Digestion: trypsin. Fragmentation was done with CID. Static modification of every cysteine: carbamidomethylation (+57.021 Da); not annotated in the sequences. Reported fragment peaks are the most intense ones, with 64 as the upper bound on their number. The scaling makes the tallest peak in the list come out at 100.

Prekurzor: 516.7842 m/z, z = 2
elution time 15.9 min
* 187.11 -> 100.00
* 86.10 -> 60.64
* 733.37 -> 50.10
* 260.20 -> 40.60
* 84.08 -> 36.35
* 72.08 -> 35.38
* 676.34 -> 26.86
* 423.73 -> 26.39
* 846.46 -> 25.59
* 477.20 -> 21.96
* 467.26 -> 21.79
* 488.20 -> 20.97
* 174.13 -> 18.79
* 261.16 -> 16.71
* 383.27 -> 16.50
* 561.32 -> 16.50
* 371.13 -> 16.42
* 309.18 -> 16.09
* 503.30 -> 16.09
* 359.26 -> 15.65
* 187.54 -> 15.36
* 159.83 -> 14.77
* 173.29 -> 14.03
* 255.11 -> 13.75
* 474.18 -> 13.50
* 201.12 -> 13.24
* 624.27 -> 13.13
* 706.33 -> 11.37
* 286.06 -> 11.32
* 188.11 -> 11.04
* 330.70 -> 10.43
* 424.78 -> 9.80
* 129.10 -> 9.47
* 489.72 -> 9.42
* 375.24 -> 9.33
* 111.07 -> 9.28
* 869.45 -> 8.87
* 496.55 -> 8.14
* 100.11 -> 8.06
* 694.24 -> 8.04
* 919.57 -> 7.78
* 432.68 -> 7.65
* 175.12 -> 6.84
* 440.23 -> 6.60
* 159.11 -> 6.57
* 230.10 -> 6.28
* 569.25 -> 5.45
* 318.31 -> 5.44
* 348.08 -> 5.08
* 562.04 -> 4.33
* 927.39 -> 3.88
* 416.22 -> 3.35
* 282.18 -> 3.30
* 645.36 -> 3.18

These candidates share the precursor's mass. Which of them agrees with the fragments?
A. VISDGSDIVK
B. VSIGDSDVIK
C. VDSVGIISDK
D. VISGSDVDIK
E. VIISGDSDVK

Final answer: B, VSIGDSDVIK.

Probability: 99%
Assigned peaks:
m/z 72.08: immonium V
m/z 86.10: immonium L/I
m/z 129.10: y1-H2O
m/z 159.11: a2
m/z 187.11: b2
m/z 201.12: internal SI
m/z 260.20: y2
m/z 282.18: b3-H2O
m/z 359.26: y3
m/z 423.73: y8++
m/z 467.26: y9++
m/z 561.32: y5
m/z 676.34: y6
m/z 733.37: y7
m/z 846.46: y8